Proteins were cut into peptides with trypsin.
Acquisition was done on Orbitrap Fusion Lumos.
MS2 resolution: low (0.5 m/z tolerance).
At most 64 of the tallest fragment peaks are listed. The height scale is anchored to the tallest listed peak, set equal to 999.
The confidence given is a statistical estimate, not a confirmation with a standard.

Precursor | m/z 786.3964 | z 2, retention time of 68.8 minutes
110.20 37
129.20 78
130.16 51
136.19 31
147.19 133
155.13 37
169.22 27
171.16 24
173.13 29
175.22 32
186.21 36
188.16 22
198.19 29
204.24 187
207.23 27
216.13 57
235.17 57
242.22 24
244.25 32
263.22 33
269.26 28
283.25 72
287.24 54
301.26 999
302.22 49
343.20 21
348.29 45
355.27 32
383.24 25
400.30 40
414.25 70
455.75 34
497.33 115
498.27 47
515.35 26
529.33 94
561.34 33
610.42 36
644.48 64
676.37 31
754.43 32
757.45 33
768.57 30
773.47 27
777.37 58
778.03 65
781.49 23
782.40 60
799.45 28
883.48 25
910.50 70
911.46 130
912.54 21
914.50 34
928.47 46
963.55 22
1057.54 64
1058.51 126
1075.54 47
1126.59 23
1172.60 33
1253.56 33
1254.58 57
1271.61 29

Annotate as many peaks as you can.
147.19 y1; 204.24 y2; 301.26 y3; 773.47 y7; 529.33 y9(2+); 216.13 b2; 287.24 b3; 515.35 b5; 799.45 b7; 928.47 b8; 1075.54 b9; 1271.61 b11; 129.20 y1-18; 186.21 y2-18; 283.25 y3-18; 198.19 b2-18; 269.26 b3-18; 781.49 b7-18; 782.40 b7-17; 911.46 b8-17; 1058.51 b9-17; 1253.56 b11-18; 1254.58 b11-17; 188.16 a2; 497.33 y5 or b5-18; 110.20 immonium H; 912.54 b8-17 iso1

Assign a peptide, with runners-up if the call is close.
QSALDFHEFPVPGK
Chance of being right: 99%